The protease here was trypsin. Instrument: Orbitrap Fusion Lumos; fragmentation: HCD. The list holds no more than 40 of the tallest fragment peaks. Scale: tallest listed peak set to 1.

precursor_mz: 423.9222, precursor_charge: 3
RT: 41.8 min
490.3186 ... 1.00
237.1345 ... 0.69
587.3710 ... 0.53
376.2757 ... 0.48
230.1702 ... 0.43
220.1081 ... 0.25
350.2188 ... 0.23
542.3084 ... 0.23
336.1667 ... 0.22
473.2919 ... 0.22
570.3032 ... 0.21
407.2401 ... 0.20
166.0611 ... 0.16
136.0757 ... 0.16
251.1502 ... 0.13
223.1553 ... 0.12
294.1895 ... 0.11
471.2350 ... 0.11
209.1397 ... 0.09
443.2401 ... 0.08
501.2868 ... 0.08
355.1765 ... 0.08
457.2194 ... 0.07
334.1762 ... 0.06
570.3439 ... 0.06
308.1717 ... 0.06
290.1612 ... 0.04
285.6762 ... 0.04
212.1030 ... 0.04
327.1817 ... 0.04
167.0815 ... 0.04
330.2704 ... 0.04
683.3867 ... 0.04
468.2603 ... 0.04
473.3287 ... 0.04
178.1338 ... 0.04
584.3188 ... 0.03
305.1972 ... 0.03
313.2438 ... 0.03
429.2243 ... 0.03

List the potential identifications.
VHIGYLPNK(tmt)
ID confidence: 99%
Other contenders: none close

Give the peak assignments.
136.0757  imm Y
209.1397  a2
212.1030  int PN
223.1553  int HI-CO
230.1702  cleaved tag
237.1345  b2
251.1502  int HI
285.6762  y3-NH3 2+
294.1895  y3 2+
308.1717  int HIG
334.1762  int IGY
350.2188  b3
376.2757  y1
407.2401  b4
471.2350  int HIGY
473.2919  y2-NH3
490.3186  y2
542.3084  a5
570.3032  b5
570.3439  y3-NH3
587.3710  y3
683.3867  b6

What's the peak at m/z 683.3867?
At m/z 683.3867 the ion is b6, which denotes the first 6 residues (VHIGYL), charge 1+.

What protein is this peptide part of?
GTP cyclohydrolase 1 (Gch1, Q05915), residues 143 to 151.

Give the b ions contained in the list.
b2, b3, b4, b5 and b6.